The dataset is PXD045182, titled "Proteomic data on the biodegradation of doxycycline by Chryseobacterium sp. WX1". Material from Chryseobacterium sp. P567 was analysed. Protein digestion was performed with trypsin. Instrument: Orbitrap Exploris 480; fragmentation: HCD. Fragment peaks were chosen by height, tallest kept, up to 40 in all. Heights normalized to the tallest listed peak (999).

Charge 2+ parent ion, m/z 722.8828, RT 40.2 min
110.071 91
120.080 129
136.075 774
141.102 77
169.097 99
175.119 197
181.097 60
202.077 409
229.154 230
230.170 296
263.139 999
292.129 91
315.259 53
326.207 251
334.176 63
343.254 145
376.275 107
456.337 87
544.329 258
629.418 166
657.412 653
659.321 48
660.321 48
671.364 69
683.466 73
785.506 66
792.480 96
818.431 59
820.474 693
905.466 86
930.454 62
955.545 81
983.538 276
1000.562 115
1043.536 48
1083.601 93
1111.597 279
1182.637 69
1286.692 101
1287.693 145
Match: (+229.16)-ISGGIYYQAPF (tentative) or (+229.16)-LSGGIYYQAPF (speculative)
I/L variants: identical fragment masses.
Observed mass: 1443.751 Da
What each peak is, assuming the first: 263.139 (y2), 334.176 (y3), 343.254 (b1), 544.329 (b4), 657.412 (b5), 820.474 (b6), 983.538 (b7), 1111.597 (b8), 1182.637 (b9), 315.259 (a1), 629.418 (a5), 792.480 (a6), 955.545 (a7), 1083.601 (a8), 141.102 (internal-AP-CO), 169.097 (internal-AP), 292.129 (internal-YQ), 120.080 (Imm-F), 136.075 (Imm-Y), 230.170 (intact tag)